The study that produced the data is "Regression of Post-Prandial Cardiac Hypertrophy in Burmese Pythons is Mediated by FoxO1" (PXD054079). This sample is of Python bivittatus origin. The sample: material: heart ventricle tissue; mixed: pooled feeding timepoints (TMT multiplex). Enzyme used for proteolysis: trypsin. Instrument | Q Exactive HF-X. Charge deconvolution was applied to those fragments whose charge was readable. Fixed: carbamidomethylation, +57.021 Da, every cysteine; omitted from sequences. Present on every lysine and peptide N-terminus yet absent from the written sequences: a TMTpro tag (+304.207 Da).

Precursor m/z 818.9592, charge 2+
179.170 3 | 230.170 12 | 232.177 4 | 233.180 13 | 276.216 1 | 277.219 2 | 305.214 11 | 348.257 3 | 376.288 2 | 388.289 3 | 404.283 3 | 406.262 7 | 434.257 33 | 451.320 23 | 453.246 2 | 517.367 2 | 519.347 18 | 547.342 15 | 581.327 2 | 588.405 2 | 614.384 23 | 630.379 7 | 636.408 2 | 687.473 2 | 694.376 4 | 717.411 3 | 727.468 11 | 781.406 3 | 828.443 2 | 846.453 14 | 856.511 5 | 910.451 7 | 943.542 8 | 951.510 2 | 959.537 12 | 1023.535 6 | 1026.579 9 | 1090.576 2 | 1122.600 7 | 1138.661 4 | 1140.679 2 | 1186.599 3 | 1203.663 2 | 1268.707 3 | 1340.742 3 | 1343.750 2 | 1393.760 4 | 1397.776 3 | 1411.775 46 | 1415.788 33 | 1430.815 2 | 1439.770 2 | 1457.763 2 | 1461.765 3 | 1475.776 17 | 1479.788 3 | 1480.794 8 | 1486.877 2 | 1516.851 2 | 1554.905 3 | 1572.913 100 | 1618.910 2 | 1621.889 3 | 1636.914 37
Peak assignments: y1 451.32, y2 614.38, y3 727.47, y4 856.51, y5 943.54, y6 1090.58, y7 1203.66, b1 434.26, b2 547.34, b3 694.38, b4 781.41, b5 910.45, b6 1023.54, b7 1186.60, y6-CH4SO 1026.58, b3-CH4SO 630.38, b4-CH4SO 717.41, b5-CH4SO 846.45, b6-CH4SO 959.54, b7-CH4SO 1122.60, a1 406.26, a2 519.35, precursor 1636.91, cleaved tag 305.21
Rank 1: EIM(+15.99)SEIYK - almost certain
Chemical formula: C61[13C]14H123N11[15N]4O22S; Monoisotopic mass: 1635.9039 Da; Precursor mass error: -0.0 ppm; Bonds covered: 7 of 7; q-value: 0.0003; Protein's organism: Python bivittatus; Order taken from the database: none